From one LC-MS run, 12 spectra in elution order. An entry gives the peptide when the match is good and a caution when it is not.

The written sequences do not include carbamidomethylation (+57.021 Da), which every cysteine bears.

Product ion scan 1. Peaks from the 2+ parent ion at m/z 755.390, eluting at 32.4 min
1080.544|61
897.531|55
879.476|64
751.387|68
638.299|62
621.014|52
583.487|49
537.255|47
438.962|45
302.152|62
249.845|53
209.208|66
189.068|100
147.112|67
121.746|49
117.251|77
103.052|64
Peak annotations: y_1 (147.112) | y_5 (537.255) | y_6 (638.299) | y_7 (751.387) | y_8 (879.476) | b_2 (189.068) | b_3 (302.152)
Possible peptides:
* GMLQAEKLTSSSEK isolated at M+1 (firm)
Bond coverage: 7 of 13; Organism: Homo sapiens; Stretches of unproven order: G1-M2, Q4-E6, S10-E13

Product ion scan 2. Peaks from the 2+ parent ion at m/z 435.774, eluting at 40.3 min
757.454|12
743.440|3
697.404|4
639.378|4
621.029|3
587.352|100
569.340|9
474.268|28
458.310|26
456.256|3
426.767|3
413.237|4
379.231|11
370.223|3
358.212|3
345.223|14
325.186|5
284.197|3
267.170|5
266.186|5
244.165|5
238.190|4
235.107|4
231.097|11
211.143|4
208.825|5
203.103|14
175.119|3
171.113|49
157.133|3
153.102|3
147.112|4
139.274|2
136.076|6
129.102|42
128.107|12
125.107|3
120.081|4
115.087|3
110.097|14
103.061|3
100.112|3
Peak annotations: y_1 (175.119) | y_3 (345.223) | y_4 (458.310) | y_5 (587.352) | b_1 (171.113) | b_2 (284.197) | b_3 (413.237) | y_5-H2O (569.340) | b_2-H2O (266.186) | b_2-NH3 (267.170) | precursor-H2O++ (426.767)
Possible peptides:
* [Acetyl]-KLELVAR (good)
Bond coverage: 5 of 6; Organism: Homo sapiens; Stretches of unproven order: V5-A6

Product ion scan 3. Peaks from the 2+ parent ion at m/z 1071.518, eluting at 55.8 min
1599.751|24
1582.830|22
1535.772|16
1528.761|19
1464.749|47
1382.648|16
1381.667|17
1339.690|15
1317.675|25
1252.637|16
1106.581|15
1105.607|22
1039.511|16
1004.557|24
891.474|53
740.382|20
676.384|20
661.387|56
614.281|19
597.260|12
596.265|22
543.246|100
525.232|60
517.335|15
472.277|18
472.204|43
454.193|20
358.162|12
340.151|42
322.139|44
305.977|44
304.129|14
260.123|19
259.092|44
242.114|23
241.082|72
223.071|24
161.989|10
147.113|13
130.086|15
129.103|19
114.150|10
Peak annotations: y_1 (147.113) | y_4 (517.335) | y_6 (661.387) | y_8 (891.474) | y_9 (1004.557) | y_10 (1105.607) | y_11 (1252.637) | y_12 (1381.667) | y_13 (1528.761) | b_2 (259.092) | b_3 (358.162) | b_4 (472.204) | b_5 (543.246) | b_6 (614.281) | y_1-H2O (129.103) | y_1-NH3 (130.086) | y_13-CH4SO (1464.749) | b_2-H2O (241.082) | b_3-H2O (340.151) | b_4-H2O (454.193) | b_5-H2O (525.232) | b_6-H2O (596.265) | b_6-NH3 (597.260) | precursor-CH4SO++ (1039.511)
Possible peptides:
* [Acetyl]-ESVNAAFEM[Oxidation]TLTEGSKLEK (good)
Bond coverage: 13 of 18; Organism: Homo sapiens; Stretches of unproven order: E1-S2, T12-E13, G14-S15, K16-E18

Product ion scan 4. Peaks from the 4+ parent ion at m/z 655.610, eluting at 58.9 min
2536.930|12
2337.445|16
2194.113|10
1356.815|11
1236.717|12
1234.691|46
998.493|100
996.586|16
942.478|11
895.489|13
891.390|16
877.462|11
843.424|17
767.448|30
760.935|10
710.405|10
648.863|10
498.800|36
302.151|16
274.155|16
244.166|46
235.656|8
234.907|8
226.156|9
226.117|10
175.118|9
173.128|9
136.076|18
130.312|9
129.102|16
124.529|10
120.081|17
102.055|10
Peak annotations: y_2 (244.166) | y_9 (996.586) | y_9++ (498.800) | y_14++ (760.935) | b_8 (843.424) | b_9 (942.478) | y_1-H2O (129.102) | y_2-H2O (226.156) | imm F (120.081)
Possible peptides:
* AVGMHSFLVVGPQALDPVVRDSVPK isolated at M+1 (tentative)

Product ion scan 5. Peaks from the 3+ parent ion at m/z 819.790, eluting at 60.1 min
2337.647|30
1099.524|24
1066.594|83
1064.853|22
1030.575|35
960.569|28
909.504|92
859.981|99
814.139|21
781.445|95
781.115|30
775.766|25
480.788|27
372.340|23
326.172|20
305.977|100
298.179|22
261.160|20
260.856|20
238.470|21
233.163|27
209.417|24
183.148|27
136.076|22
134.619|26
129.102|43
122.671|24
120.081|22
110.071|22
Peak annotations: y_9 (960.569) | y_9++ (480.788) | y_17++ (859.981) | y_18++ (909.504) | y_20++ (1030.575) | y_23+++ (781.115) | b_3 (326.172) | a_3 (298.179) | imm F (120.081) | y_23+++ 13C (781.445)
Possible peptides:
* DPLANKVALVTASTDGIGFAIARR isolated at M+1 (speculative)
* DPLAN[Deamidated]KVALVTASTDGIGFAIARR (speculative)
A deamidated peptide is hard to tell from a heavier isotope of the unmodified one.

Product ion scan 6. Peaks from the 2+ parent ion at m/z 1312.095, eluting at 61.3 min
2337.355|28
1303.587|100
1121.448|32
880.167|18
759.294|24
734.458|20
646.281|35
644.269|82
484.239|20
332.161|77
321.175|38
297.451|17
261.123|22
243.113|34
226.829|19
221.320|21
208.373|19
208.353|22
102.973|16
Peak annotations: y_3 (321.175) | y_4 (484.239) | y_5 (644.269) | y_6 (759.294) | y_9 (1121.448) | b_2 (261.123) | b_3 (332.161) | b_7 (646.281) | b_2-H2O (243.113) | precursor-NH3++ (1303.587)
Possible peptides:
* [Acetyl]-AFAAGADIKEMQNLSFQDCYSSK (speculative)

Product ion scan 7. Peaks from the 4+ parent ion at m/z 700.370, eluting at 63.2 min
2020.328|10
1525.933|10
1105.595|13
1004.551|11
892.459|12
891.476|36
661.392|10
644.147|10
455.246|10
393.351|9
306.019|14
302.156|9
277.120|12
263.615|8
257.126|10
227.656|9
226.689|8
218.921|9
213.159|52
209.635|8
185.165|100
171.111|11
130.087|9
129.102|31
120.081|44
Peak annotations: y_6 (661.392) | y_8 (891.476) | y_9 (1004.551) | y_10 (1105.595) | b_2 (213.159) | y_1-H2O (129.102) | y_1-NH3 (130.087) | a_2 (185.165) | int VA (171.111) | int NAA (257.126) | imm F (120.081)
Possible peptides:
* IVVAMAKESVNAAFEMTLTEGSKLEK isolated at M+2 (tentative)
* IVVAMAKESVN[Deamidated]AAFEMTLTEGSKLEK isolated at M+1 (speculative)
A deamidated peptide is hard to tell from a heavier isotope of the unmodified one.

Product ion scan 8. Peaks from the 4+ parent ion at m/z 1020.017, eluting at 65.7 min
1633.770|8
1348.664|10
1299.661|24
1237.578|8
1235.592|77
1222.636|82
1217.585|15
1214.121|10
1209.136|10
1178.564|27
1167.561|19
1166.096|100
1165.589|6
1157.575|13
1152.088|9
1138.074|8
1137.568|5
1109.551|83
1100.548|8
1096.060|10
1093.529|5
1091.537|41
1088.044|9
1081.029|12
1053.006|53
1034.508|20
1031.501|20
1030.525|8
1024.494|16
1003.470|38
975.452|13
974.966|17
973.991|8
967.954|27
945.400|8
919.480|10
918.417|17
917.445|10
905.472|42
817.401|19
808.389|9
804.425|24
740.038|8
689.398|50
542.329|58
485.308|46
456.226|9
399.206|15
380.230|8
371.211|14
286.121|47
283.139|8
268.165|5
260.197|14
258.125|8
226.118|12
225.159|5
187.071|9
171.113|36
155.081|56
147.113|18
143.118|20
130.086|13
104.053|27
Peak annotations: y_1 (147.113) | y_2 (260.197) | y_4 (485.308) | y_5 (542.329) | y_6 (689.398) | y_7 (804.425) | y_8 (905.472) | y_9 (1034.508) | y_10 (1091.537) | y_11 (1178.564) | y_12 (1235.592) | y_13 (1348.664) | y_16 (1633.770) | y_16++ (817.401) | b_2 (171.113) | b_18++ (967.954) | b_19++ (1003.470) | b_20++ (1053.006) | b_21++ (1109.551) | b_21+++ (740.038) | b_22++ (1166.096) | b_23++ (1222.636) | b_25++ (1299.661) | y_1-NH3 (130.086) | y_12-H2O (1217.585) | y_16-H2O++ (808.389) | b_21-H2O++ (1100.548) | b_22-NH3++ (1157.575) | b_23-NH3++ (1214.121) | a_2 (143.118) | int PG (155.081) | int GE (187.071) | int PQ (226.118) | int LPG (268.165) | int GPQ (283.139) | int PGM (286.121) | int LPGM (399.206) | int PGMLG (456.226) | imm M (104.053)
Possible peptides:
* VAVN[Deamidated]GVQLHYQQTGEGDHAVLLLPGMLGSGETDFGPQLK (fair)

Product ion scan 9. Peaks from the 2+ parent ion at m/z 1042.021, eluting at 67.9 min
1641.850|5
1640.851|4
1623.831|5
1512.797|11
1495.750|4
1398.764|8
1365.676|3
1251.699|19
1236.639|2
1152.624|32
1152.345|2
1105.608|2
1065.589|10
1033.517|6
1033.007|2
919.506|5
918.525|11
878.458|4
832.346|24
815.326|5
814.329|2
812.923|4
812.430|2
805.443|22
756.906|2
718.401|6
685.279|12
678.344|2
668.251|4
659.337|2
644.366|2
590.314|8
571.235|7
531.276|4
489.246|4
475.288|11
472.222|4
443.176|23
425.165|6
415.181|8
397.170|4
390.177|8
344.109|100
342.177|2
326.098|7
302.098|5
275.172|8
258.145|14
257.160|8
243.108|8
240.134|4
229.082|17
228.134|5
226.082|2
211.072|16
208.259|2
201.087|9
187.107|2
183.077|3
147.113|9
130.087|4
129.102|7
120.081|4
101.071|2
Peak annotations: y_1 (147.113) | y_2 (275.172) | y_4 (475.288) | y_5 (590.314) | y_6 (718.401) | y_7 (805.443) | y_8 (918.525) | y_9 (1065.589) | y_10 (1152.624) | y_11 (1251.699) | y_12 (1398.764) | y_13 (1512.797) | y_13++ (756.906) | y_14 (1640.851) | b_2 (229.082) | b_3 (344.109) | b_4 (443.176) | b_5 (571.235) | b_6 (685.279) | b_7 (832.346) | y_1-H2O (129.102) | y_1-NH3 (130.087) | y_2-H2O (257.160) | y_2-NH3 (258.145) | y_14-NH3 (1623.831) | y_14-NH3++ (812.430) | b_2-H2O (211.072) | b_3-H2O (326.098) | b_4-H2O (425.165) | b_6-NH3 (668.251) | b_7-H2O (814.329) | b_7-NH3 (815.326) | a_2 (201.087) | a_4 (415.181) | precursor-H2O++ (1033.007) | precursor-NH3++ (1033.517) | int VS (187.107) | int VQ (228.134) | int QN (243.108) | int VQN (342.177) | int QNF (390.177) | int VQNF (489.246) | imm Q (101.071) | imm F (120.081) | y_14 13C (1641.850)
Possible peptides:
* [Acetyl]-DADVQNFVSFISKDSIQK (fair)

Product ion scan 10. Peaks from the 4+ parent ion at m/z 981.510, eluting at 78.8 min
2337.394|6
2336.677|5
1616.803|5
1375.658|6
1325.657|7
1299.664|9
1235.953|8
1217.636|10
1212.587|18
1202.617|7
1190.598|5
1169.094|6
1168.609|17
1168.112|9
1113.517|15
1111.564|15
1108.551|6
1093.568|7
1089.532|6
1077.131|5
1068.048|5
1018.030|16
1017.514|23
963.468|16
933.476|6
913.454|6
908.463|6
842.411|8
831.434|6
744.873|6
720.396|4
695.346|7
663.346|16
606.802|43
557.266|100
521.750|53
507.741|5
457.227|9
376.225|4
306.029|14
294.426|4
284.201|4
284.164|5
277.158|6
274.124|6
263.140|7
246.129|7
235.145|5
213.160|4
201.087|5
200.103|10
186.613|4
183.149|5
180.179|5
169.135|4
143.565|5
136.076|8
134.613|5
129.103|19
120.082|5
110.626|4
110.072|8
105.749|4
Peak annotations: y_9 (1089.532) | y_10 (1202.617) | y_16++ (933.476) | y_18++ (1017.514) | y_19++ (1068.048) | y_20++ (1111.564) | y_21++ (1168.112) | y_22++ (1217.636) | b_2 (274.124) | b_7 (842.411) | b_8 (913.454) | b_8++ (457.227) | b_9++ (521.750) | b_10 (1113.517) | b_10++ (557.266) | b_11 (1212.587) | b_11++ (606.802) | b_12 (1325.657) | b_12++ (663.346) | b_13++ (744.873) | a_2 (246.129) | int AE (201.087) | int VI (213.160) | int YV-CO (235.145) | int YV (263.140) | int VIY (376.225) | imm H (110.072) | imm Y (136.076) | y_21++ 13C (1168.609)
Possible peptides:
* CLKPEDVAEAVIYVLSTPAHIQIGDIQMRPTEQVT isolated at M+1 (good)
Bond coverage: 15 of 34; Organism: Homo sapiens; Stretches of unproven order: C1-L2, K3-V7, P18-A19, H20-D25, Q27-T35

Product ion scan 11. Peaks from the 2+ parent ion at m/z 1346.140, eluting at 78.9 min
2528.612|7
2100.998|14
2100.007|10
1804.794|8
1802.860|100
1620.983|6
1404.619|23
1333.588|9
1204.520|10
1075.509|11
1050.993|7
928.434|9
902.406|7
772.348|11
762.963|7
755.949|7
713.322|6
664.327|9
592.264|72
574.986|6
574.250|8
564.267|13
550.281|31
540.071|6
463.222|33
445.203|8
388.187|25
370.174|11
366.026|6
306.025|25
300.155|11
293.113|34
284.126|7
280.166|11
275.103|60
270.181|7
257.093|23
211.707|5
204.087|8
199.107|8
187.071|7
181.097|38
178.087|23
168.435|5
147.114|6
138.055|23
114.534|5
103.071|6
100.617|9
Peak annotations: y_4 (550.281) | y_5 (664.327) | y_7 (928.434) | y_8 (1075.509) | y_10 (1333.588) | y_11 (1404.619) | y_15 (1802.860) | y_18 (2100.007) | b_2 (293.113) | b_4 (463.222) | b_5 (592.264) | b_2-H2O (275.103) | b_3-H2O (388.187) | b_4-H2O (445.203) | b_5-H2O (574.250) | b_7-H2O (772.348) | a_1 (178.087) | a_5 (564.267) | int PT-H2O (181.097) | int GE (187.071) | int PT (199.107) | int GEP (284.126) | int IGE (300.155) | y_18 13C (2100.998)
Possible peptides:
* [Acetyl]-YSIGEPTVPSTLAEEFTYNPFMR (tentative)

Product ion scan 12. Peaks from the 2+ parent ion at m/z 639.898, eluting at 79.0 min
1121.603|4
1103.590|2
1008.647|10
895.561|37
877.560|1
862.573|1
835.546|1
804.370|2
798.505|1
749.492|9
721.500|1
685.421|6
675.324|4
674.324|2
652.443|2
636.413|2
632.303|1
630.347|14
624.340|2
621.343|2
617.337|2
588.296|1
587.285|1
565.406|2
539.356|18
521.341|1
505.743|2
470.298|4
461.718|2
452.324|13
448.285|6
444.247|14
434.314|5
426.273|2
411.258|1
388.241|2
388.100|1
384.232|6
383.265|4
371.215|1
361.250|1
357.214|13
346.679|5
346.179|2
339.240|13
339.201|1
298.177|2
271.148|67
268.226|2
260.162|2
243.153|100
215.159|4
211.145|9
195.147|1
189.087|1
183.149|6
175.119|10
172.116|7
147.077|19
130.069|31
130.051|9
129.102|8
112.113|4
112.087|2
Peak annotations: y_1 (147.077) | y_2 (260.162) | y_3 (357.214) | y_4 (444.247) | y_6 (685.421) | y_7 (798.505) | y_8 (895.561) | y_8++ (448.285) | y_9 (1008.647) | b_2 (271.148) | b_3 (384.232) | b_7 (835.546) | y_1-NH3 (130.051) | y_3-H2O (339.201) | y_8-H2O (877.560) | a_1 (112.113) | a_2 (243.153) | int IP-CO (183.149) | int IP (211.145) | int ISP (298.177) | int PLK (339.240) | int ISPL (411.258) | int KISP (426.273) | int IPLK (452.324) | int PLKIS (539.356) | int PLKISP (636.413)
Possible peptides:
* [Delta:H(2)C(2)]-IMIPLKISPLQ (good)
Bond coverage: 8 of 10; Organism: Homo sapiens; Stretches of unproven order: I1-M2, K6-I7

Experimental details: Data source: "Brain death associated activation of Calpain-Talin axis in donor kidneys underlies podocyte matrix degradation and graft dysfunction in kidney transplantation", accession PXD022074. Sample: Homo sapiens. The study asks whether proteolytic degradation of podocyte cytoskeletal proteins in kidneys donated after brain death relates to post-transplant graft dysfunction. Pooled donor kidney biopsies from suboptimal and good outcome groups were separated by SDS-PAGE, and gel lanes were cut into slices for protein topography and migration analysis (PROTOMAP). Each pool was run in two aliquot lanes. Sample details: run type: fraction series; material: kidney cortex biopsy, pooled; fraction: gel slice 18. The proteins were cleaved with trypsin. The mass spectrometer was Q Exactive HF.